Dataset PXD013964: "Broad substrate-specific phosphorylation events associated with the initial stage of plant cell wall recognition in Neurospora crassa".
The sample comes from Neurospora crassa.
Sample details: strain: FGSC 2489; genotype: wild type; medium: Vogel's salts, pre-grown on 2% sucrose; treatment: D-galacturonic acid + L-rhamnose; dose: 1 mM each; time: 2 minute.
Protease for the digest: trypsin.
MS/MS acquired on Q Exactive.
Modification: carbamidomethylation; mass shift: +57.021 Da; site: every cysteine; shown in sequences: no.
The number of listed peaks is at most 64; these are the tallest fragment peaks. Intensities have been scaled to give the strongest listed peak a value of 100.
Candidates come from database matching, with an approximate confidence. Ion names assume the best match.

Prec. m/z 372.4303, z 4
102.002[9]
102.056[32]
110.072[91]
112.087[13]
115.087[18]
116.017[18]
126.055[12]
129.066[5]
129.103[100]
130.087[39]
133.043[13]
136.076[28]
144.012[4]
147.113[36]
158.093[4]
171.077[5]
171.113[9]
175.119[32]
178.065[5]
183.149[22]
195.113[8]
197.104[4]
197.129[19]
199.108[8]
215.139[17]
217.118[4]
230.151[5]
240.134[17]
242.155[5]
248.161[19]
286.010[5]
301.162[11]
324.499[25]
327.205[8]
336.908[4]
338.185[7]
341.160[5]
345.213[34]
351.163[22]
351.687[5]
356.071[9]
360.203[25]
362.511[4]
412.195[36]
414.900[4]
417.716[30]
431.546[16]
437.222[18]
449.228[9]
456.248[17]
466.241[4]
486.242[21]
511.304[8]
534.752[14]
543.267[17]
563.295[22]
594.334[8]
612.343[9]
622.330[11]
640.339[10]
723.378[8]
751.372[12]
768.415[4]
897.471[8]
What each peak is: 110.072: H immonium, 112.087: R-NH3 immonium, 133.043: a1+, 136.076: Y immonium, 158.093: y1-NH3+, 175.119: y1+, 324.499: y7+++, 338.185: y2+, 341.160: b8+++, 351.687: y5-NH3++, 360.203: y5++, 362.511: y8+++, 417.716: y6++, 466.241: y3+, 486.242: y7++, 534.752: y8-NH3++, 543.267: y8++, 563.295: y4+
Best candidate: CQINHDRPQYR
Match probability: 0.99
Modifications: only the fixed ones
Formula: C61H95N23O19S
Theoretical neutral mass: 1485.6895 Da
Bonds covered: 8 of 10
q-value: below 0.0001
From protein: Replication protein A subunit (rpa-1, Q1K7R9)
Position in protein: 495-505
Stretches of unproven order: C1-I3